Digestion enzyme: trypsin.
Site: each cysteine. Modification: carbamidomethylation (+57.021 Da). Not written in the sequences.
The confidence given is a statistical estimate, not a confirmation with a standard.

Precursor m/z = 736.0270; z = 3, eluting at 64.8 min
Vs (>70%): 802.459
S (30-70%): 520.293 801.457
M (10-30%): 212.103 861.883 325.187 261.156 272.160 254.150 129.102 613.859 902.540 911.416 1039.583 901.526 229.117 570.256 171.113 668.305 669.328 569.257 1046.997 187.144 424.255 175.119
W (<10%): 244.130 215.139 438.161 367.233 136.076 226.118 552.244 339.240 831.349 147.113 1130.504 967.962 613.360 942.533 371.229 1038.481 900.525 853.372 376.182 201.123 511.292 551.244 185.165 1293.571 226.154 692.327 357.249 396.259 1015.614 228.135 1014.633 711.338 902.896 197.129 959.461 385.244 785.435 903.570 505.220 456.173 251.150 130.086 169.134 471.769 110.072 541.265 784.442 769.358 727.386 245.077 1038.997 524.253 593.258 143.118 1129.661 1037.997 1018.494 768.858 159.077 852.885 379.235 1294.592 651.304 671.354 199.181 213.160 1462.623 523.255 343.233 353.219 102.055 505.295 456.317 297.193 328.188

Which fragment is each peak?
147.113 = y1 +K; 261.156 = y2 +N; 376.182 = y3 +D; 505.220 = y4 +E; 831.349 = y6 +YY; 1130.504 = y9 +GNK; 1293.571 = y10 +Y; 711.338 = y11++ +K; 768.858 = y12++ +D; 861.883 = y14++ +GE; 911.416 = y15++ +V; 967.962 = y16++ +L; 1018.494 = y17++ +T; 1046.997 = y18++ +G; 171.113 = b2 +IG; 272.160 = b3 +T; 385.244 = b4 +L; 129.102 = y1-H2O; 130.086 = y1-NH3; 244.130 = y2-NH3; 852.885 = y14-H2O++; 853.372 = y14-NH3++; 902.896 = y15-NH3++; 1037.997 = y18-H2O++; 1038.481 = y18-NH3++; 254.150 = b3-H2O; 367.233 = b4-H2O; 143.118 = a2; 357.249 = a4; 371.229 = internal GTLV; 102.055 = imm. E; 136.076 = imm. Y; 769.358 = y12++ 13C

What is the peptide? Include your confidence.
IGTLVGEDKYGNKYYEDNK - very high
Likely co-fragmented peptide: EDPNLVPSISNKR/2 at m/z 734.89, with 175.119 = y1; 245.077 = b2; 456.173 = b4; 569.257 = b5; 801.457 = y7; 900.525 = y8